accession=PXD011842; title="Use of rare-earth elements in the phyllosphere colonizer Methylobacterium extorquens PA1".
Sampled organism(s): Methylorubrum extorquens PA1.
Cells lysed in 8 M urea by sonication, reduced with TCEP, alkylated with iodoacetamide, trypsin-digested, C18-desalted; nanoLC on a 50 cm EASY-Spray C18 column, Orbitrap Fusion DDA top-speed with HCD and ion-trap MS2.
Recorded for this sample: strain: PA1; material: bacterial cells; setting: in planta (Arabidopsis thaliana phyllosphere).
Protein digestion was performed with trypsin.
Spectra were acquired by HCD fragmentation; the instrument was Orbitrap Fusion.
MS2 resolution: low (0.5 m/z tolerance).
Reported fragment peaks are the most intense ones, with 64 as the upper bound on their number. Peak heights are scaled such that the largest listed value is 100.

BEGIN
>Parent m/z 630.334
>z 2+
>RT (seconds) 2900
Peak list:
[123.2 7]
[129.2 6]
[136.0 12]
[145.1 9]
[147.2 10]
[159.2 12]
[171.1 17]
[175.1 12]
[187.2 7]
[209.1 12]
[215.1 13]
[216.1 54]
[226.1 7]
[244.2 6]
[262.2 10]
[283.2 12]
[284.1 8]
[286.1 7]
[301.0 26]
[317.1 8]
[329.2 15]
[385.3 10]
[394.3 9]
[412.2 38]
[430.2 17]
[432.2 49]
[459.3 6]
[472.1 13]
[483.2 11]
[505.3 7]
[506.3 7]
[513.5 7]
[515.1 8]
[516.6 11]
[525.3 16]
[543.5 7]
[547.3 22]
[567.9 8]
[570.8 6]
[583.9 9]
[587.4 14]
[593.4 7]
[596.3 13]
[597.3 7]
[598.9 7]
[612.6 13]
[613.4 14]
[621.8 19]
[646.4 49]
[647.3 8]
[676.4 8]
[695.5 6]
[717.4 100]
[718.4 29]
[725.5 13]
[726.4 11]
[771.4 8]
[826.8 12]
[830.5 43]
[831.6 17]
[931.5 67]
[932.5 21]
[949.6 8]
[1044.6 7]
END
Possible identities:
1. SGAITLAVDGAER, 0.99
Molecular formula: C52H90N16O20 | Calculated monoisotopic mass: 1258.6517 Da | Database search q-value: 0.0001 | Order not shown by the fragments: S1-G2, G10-E12
Assigned peaks: y1 (175.1) | y4 (432.2) | y5 (547.3) | y6 (646.4) | y7 (717.4) | y8 (830.5) | y9 (931.5) | y10 (1044.6) | b2 (145.1) | b3 (216.1) | b4 (329.2) | b5 (430.2) | y2-H2O (286.1) | b5-H2O (412.2) | b6-H2O (525.3) | b7-H2O (596.3) | b8-H2O (695.5) | y6 isotope (647.3) | y7 isotope (718.4) | y8 isotope (831.6) | y9 isotope (932.5)